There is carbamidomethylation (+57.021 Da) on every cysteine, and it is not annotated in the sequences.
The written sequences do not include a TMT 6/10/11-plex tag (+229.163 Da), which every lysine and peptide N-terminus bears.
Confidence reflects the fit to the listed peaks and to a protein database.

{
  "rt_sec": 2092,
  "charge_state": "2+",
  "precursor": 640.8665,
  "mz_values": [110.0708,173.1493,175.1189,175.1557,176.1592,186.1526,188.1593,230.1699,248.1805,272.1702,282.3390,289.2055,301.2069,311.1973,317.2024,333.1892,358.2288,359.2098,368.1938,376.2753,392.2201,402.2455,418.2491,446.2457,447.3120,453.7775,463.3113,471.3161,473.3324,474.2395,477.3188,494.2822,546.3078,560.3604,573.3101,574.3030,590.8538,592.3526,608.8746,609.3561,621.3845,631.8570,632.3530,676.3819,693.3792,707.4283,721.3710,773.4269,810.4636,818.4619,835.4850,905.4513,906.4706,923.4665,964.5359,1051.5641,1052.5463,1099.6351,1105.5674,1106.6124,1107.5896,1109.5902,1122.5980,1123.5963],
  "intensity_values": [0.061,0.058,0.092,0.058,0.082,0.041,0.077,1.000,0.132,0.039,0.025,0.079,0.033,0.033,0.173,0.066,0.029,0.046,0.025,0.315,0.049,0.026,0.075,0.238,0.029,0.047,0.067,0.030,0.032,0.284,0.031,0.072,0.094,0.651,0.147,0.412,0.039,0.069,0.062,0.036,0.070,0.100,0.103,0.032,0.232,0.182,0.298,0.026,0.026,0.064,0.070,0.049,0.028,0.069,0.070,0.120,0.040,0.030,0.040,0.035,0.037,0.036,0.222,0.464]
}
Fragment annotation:
ion	m/z
y1	376.2753
y2	463.3113
y3	560.3604
y4	707.4283
y5	835.4850
y5 2+	418.2491
y6	964.5359
b1	317.2024
b2	446.2457
b3	574.3030
b4	721.3710
b6	905.4513
y5-NH3	818.4619
a1	289.2055
a3	546.3078
a4	693.3792
precursor-H2O 2+	631.8570
precursor-NH3 2+	632.3530
tag ion	230.1699
Proposed sequence: SEQFPSK
Posterior probability: 99%
Also possible: nothing close
Chemical formula: C52[13C]8H95N11[15N]2O17 | Monoisotopic mass: 1279.7178 Da | Mass error: +0.5 ppm | Intensity explained: 58% | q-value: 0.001 | Measured neutral mass: 1279.718 Da | Stretches of unproven order: none

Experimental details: Species in the dataset: Homo sapiens and Mus musculus. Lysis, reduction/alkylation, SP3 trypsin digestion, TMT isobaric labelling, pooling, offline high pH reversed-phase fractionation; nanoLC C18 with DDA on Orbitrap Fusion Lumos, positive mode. Experimental condition: method: TMT isobaric labelling, high pH reversed-phase fractionation, nanoLC-MS/MS DDA; fraction: fraction 11. Protein cleavage by trypsin. Fragmentation was done with HCD.